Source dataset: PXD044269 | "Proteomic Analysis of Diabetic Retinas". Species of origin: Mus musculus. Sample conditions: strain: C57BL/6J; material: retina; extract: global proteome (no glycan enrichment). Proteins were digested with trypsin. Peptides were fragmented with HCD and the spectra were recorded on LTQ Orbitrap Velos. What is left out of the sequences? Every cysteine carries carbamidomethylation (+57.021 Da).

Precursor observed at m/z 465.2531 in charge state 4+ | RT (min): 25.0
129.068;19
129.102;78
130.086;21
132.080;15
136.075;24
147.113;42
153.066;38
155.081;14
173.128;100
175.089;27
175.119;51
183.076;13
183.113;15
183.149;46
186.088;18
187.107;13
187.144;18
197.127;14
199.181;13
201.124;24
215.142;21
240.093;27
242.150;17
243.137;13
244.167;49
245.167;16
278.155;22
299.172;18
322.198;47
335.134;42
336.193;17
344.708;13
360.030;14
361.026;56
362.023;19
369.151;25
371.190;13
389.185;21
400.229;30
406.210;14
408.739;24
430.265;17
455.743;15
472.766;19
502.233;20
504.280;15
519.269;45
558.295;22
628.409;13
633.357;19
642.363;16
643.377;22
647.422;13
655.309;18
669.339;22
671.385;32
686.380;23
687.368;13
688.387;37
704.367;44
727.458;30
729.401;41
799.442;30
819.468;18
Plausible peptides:
1) RKDSAIQQQVANLQMK: 99%
PTMs: none; Elemental formula: C77H136N26O25S; Calculated monoisotopic mass: 1856.9891 Da; Backbone bonds with an ion: 9 of 15; From protein: Cytoplasmic dynein 1 heavy chain 1 (Dync1h1, Q9JHU4); Position in protein: 1225-1240; Protein's organism: Mus musculus; Precursor neutral mass: 1856.983 Da; Residues whose order the peaks leave open: R1-D3, Q8-V10, A11-L13
Peaks accounted for:
y_1: 147.113
y_2: 278.155
y_3: 406.210
y_6: 704.367
y_12++: 686.380
b_3: 400.229
b_5: 558.295
b_6: 671.385
b_6++: 336.193
b_7: 799.442
y_1-H2O: 129.102
y_1-NH3: 130.086
y_3-NH3: 389.185
b_8-NH3++: 455.743
b_9-H2O++: 519.269
int QVA: 299.172